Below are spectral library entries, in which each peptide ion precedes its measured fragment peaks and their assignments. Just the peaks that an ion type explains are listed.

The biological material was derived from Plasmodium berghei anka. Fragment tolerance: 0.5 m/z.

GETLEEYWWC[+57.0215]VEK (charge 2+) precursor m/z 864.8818
147.13 ... 14.9 y1
169.13 ... 10.9 b2-H2O
187.12 ... 100.0 b2
258.14 ... 23.8 y2-H2O
270.10 ... 56.4 b3-H2O
276.19 ... 21.1 y2
288.17 ... 61.7 b3
373.17 ... 18.4 a4
375.21 ... 40.0 y3
383.16 ... 21.0 b4-H2O
512.17 ... 11.0 b5-H2O
535.18 ... 81.5 y4
536.19 ... 19.8 y4 13C
721.21 ... 76.7 y5
722.23 ... 16.4 y5 13C
907.27 ... 60.7 y6
908.28 ... 14.6 y6 13C
1070.22 ... 50.3 y7
1071.24 ... 16.5 y7 13C
1181.34 ... 11.8 y8-H2O
1199.33 ... 46.6 y8
1200.36 ... 17.5 y8 13C
1310.43 ... 12.8 y9-H2O
1328.35 ... 65.0 y9
1329.38 ... 26.8 y9 13C
1441.46 ... 12.0 y10
Reliability: secure

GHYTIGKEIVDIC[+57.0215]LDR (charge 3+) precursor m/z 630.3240
167.13 ... 35.3 a2
175.13 ... 35.9 y1
195.12 ... 100.0 b2
315.13 ... 8.5 b6^2
340.16 ... 11.0 b3-H2O
358.11 ... 31.1 b3
359.14 ... 7.0 b3 13C
403.20 ... 9.4 y3
441.16 ... 14.8 b4-H2O
443.79 ... 19.4 b8^2
459.19 ... 20.3 b4
511.26 ... 6.8 y13^3
544.16 ... 8.3 a5
546.22 ... 10.2 y4-NH3
554.20 ... 17.4 b5-H2O
563.18 ... 39.9 y4
564.18 ... 10.3 y4 13C
572.27 ... 11.2 b5
611.26 ... 8.1 b6-H2O or y15^3
676.23 ... 72.9 y5
677.22 ... 15.6 y5 13C
757.26 ... 10.7 b7
791.26 ... 97.8 y6
792.29 ... 18.0 y6 13C
847.74 ... 8.0 y14^2
868.27 ... 14.4 b8-H2O
886.31 ... 12.5 b8
890.29 ... 81.8 y7
891.26 ... 19.5 y7 13C
1003.35 ... 41.9 y8
1004.37 ... 12.3 y8 13C
1114.36 ... 7.6 y9-H2O
1132.39 ... 38.0 y9
1133.37 ... 10.5 y9 13C
1317.51 ... 18.7 y11
1318.44 ... 8.5 y11 13C
Reliability: secure